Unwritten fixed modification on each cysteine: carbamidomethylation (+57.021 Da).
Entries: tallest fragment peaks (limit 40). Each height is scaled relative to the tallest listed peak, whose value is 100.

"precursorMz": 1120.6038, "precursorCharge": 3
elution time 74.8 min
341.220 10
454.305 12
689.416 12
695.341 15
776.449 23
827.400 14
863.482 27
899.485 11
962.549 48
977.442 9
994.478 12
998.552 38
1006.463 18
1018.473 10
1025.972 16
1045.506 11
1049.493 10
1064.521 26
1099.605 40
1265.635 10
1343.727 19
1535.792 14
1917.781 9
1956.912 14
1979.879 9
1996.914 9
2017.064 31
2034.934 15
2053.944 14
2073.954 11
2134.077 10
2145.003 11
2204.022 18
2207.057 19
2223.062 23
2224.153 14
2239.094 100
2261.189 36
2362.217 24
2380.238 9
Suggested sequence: NILIATGSEVTPFPGITIDEDTIVSSTGALSLK
Confidence: 90%
Other possibilities: n/a
Chemical formula: C149H247N35O52 | Monoisotopic mass: 3358.7759 Da | Mass error: +4.1 ppm | Matched intensity: 45% | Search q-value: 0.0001 | Protein: Dihydrolipoyl dehydrogenase, mitochondrial (DLD, P09622) | Location: 178-210 | Measured neutral mass: 3358.790 Da | Order not fixed by the main ion series: N1-L3, A5-E9, P12-F13, P14-I18, D19-I23, T27-K33
Peak assignments: b3+ 341.220; b4+ 454.305; y7+ 689.416; y8+ 776.449; y9+ 863.482; b9+ 899.485; y10+ 962.549; b10+ 998.552; b11+ 1099.605; b13+ 1343.727; y15+ 1535.792; y20+ 2017.064; y22+ 2261.189; y23+ 2362.217; b23-H2O+ 2380.238

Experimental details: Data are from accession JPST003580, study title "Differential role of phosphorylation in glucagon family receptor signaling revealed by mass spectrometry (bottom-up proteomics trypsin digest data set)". Sample from Homo sapiens. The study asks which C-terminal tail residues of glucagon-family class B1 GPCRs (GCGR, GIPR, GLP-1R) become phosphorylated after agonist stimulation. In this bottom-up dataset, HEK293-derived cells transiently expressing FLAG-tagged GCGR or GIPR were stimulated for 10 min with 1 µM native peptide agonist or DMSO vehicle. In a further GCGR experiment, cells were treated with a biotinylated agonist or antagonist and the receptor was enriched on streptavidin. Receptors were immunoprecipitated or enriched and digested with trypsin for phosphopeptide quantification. Sample conditions: strain: FreeStyle 293-F; material: cells; treatment: vehicle (DMSO); time: 10 min. The digestion used trypsin.